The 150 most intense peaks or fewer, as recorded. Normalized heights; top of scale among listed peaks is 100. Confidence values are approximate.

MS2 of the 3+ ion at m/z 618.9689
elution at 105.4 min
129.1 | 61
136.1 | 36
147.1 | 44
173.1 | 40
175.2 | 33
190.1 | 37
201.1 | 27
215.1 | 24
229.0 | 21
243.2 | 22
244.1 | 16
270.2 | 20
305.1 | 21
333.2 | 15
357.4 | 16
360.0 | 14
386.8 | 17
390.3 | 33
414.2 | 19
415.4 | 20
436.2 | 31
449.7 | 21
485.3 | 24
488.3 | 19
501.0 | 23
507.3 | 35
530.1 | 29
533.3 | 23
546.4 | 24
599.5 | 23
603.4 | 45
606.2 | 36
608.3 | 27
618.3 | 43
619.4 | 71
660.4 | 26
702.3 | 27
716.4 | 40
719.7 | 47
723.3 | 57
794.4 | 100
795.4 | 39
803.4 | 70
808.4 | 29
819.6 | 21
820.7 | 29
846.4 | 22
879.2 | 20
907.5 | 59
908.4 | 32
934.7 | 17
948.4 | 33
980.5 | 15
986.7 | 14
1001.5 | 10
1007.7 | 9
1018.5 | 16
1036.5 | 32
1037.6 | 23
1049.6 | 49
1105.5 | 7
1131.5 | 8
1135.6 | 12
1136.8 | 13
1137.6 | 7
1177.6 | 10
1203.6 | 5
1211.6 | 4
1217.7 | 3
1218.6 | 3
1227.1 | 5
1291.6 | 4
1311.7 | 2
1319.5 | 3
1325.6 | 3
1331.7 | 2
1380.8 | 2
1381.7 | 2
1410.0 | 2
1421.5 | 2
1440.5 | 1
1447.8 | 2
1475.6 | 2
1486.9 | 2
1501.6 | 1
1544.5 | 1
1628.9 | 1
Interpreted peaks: 333.2 = y2 | 390.3 = y3 | 608.3 = y5 | 723.3 = y6 | 794.4 = y7 | 907.5 = y8 | 1036.5 = y9 | 1135.6 = y10 | 1291.6 = y12 | 719.7 = y13^2 | 175.2 = b2 | 819.6 = b8 | 948.4 = b9 | 129.1 = y1-H2O | 1018.5 = y9-H2O | 1217.7 = y11-NH3 | 270.2 = b3-H2O | 546.4 = b5-H2O | 603.4 = b6-H2O | 702.3 = b7-H2O | 147.1 = y1 or a2 | 795.4 = y7 isotope | 908.4 = y8 isotope | 1037.6 = y9 isotope
Suggested sequence: SSLEFGVVELADSMGWK, near certain, 99%
Modified residues: none; Formula: C83H127N19O27S; Calculated monoisotopic mass: 1853.8870 Da; Error: -1.1 ppm; Bond coverage: 11 of 16; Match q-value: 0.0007; Protein match: ATP-dependent DNA helicase Q4 (Recql4, Q75NR7); Organism: Mus musculus; Order not shown by the fragments: L3-E4, G6-V7, S13-M14, W16-K17

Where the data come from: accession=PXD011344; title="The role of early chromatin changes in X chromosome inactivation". Sample origin: Mus musculus. Nuclear extracts, anti-FLAG M2 magnetic bead IP, on-bead trypsin/LysC digestion, C18 StageTip desalting; nano-LC on 50 cm C18 column, 100 min gradient, Orbitrap Fusion with HCD fragmentation and ion trap MS2; label-free quantification. Sample details: strain: TX1072 female embryonic stem cell line or derived clone; material: embryonic stem cell nuclear extract; extract: anti-FLAG immunoprecipitation, on-bead digest. The digesting enzyme was trypsin. Tandem mass spectra were obtained on Orbitrap Fusion by means of HCD fragmentation. MS2 resolution: low (0.5 m/z tolerance).